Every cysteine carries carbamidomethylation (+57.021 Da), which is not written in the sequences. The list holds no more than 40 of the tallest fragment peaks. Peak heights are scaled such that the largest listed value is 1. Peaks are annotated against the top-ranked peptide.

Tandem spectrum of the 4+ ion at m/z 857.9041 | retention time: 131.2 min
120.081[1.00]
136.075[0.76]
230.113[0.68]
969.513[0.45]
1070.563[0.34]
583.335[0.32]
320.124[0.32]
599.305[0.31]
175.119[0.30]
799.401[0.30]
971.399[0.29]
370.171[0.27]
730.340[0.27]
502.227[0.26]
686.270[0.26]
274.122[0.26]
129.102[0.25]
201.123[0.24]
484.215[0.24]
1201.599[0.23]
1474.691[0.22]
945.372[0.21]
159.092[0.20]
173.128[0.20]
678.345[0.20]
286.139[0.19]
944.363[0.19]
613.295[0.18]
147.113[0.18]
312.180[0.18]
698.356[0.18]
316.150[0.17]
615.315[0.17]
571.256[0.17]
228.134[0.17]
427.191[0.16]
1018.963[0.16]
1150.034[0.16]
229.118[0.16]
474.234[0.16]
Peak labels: 175.119 is y1; 312.180 is y2; 583.335 is y5; 698.356 is y6; 799.401 is y7; 969.513 is y9; 1070.563 is y10; 1201.599 is y11; 1474.691 is y14; 678.345 is b6; 320.124 is b3-H2O; 173.128 is int SI-CO; 201.123 is int SI; 228.134 is int LN; 229.118 is int ID; 316.150 is int SID; 120.081 is imm F; 136.075 is imm Y
Proposed sequence: SSYLNIVGLVGSIDNDFCGTDMTIGTDSALHR, 0.90
Modifications: only the fixed ones
Chemical formula: C145H230N40O52S2
Calculated mass: 3427.6024 Da
Mass error: -4.4 ppm
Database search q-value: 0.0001
Source protein: ATP-dependent 6-phosphofructokinase, muscle type (Pfkm, P47857)
Position in protein: 153-184

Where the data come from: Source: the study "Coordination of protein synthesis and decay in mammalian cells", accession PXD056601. The biological source of the sample is Mus musculus. The study asks how changes in global protein synthesis rates alter protein degradation and dilution rates in mammalian cells. It combines live-cell imaging and modelling with label-free proteomics of mouse fibroblasts (NIH/3T3) and mouse embryonic stem cells (CGR8) treated with cycloheximide or DMSO vehicle. Peptides were generated by digestion with trypsin. Instrument: Orbitrap Exploris 480 (fragmentation by HCD).